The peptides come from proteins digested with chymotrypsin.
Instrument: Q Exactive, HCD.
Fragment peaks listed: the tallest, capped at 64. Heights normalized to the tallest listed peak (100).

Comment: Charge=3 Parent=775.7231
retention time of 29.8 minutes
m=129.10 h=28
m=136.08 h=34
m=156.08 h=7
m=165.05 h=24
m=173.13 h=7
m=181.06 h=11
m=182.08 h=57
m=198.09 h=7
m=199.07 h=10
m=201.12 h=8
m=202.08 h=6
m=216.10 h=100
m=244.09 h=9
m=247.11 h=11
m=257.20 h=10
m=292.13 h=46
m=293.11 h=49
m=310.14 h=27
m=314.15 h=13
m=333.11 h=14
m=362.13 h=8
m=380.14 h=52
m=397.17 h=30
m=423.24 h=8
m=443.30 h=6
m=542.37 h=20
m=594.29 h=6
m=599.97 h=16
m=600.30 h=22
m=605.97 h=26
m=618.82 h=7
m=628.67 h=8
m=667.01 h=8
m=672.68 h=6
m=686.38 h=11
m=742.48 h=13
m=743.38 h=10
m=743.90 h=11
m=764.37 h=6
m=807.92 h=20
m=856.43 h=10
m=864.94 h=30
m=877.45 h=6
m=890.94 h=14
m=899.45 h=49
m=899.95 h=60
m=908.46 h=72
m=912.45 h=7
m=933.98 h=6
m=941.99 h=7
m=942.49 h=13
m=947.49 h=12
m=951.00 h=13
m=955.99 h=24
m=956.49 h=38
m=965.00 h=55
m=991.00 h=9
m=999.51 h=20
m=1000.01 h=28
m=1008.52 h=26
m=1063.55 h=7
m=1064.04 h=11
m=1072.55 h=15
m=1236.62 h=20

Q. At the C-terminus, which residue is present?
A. Tyrosine, written Y.

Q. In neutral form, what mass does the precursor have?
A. It comes to 2324.147 Da, via (m/z − 1.00728) × 3.

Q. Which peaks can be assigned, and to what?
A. 129.10 b2^2, 136.08 Y immonium, 173.13 internal SL-28, 182.08 y1, 198.09 internal SQ-18, 201.12 internal SL, 202.08 internal NS, 216.10 internal SQ, 244.09 internal NE, 257.20 b2, 292.13 y2-18, 293.11 y2-17, 310.14 y2, 380.14 y3-17, 397.17 y3, 443.30 b4, 542.37 b5, 686.38 b12^2, 742.48 b7, 807.92 b14^2, 856.43 b15-17^2, 864.94 b15^2, 899.45 b16-18^2, 899.95 b16-17^2, 908.46 b16^2, 955.99 b17-18^2, 956.49 b17-17^2, 965.00 b17^2, 999.51 b18-18^2, 1000.01 b18-17^2, 1008.52 b18^2, 1063.55 b19-18^2, 1064.04 b19-17^2, 1072.55 b19^2

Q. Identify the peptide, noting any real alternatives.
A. KKSVVSLKNEEENENSISQY - very strong

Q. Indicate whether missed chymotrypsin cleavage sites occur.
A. Missed after L7; count 1.

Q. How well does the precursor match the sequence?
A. Error in ppm: -0.9 (calculated m/z 775.7238).

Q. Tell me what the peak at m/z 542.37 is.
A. m/z 542.37 is identified as b5, representing the first 5 residues (KKSVV), charge 1+.

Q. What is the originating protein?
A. Small ribosomal subunit protein mS35 (MRPS35, P82673), residues 293 to 312.